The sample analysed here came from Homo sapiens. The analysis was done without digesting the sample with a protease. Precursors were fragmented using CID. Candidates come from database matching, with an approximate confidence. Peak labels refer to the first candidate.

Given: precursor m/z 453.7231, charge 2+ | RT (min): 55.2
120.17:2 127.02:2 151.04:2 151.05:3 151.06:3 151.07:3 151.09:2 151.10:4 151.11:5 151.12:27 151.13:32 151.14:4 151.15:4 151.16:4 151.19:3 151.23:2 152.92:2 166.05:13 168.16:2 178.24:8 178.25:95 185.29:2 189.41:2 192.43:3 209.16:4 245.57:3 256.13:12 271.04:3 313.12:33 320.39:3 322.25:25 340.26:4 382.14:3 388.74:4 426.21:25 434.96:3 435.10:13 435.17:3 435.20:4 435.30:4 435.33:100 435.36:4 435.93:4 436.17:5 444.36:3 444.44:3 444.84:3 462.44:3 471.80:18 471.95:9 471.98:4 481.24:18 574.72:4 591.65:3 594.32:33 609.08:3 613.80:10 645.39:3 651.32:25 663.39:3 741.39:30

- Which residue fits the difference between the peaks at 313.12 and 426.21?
  The gap is 113.09, which matches leucine or isoleucine (L/I), residue mass 113.08.

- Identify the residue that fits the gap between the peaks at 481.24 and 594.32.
  Observed difference: 113.08. Matching residue: leucine or isoleucine (L/I). Residue mass: 113.08.

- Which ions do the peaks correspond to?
  - 166.05: y1
- 256.13: b3
- 313.12: y2
- 426.21: y3
- 481.24: b6
- 594.32: b7
- 651.32: y6
- 741.39: b8

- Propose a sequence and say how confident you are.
  SPAPGALFM(ox) 0.99